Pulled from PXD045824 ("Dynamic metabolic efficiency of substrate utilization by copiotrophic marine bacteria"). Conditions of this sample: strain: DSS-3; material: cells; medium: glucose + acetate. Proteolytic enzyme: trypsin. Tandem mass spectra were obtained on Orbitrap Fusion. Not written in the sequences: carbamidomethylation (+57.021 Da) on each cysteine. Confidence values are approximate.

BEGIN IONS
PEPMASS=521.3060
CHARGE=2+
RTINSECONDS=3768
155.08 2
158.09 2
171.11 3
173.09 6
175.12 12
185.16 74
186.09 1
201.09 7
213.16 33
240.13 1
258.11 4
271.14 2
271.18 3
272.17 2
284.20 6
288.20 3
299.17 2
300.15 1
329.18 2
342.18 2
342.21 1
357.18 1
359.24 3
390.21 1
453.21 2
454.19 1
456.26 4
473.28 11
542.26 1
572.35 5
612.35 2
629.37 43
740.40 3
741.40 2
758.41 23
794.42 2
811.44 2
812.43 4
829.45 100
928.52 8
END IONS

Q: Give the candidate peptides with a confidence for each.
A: LVAEGVNALR - 99%

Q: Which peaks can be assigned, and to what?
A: 158.09 = y1-NH3, 171.11 = internal-VA, 173.09 = internal-AE-CO, 175.12 = y1, 185.16 = a2, 186.09 = internal-NA, 201.09 = internal-AE, 213.16 = b2, 258.11 = internal-AEG, 271.14 = internal-GVN, 271.18 = y2-NH3, 284.20 = b3, 288.20 = y2, 299.17 = internal-NAL, 300.15 = internal-VAE, 342.18 = internal-GVNA, 342.21 = y3-NH3, 357.18 = internal-VAEG, 359.24 = y3, 456.26 = y4-NH3, 473.28 = y4, 572.35 = y5, 612.35 = y6-NH3, 629.37 = y6, 740.40 = y7-H2O, 758.41 = y7, 811.44 = y8-H2O, 812.43 = y8-NH3, 829.45 = y8, 928.52 = y9

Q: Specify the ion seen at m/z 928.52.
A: m/z 928.52 = y9; the last 9 residues (VAEGVNALR), charge 1+.

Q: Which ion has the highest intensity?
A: The ion at m/z 829.45 is y8, corresponding to the last 8 residues (AEGVNALR), charge 1+.

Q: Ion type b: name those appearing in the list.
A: b2 and b3.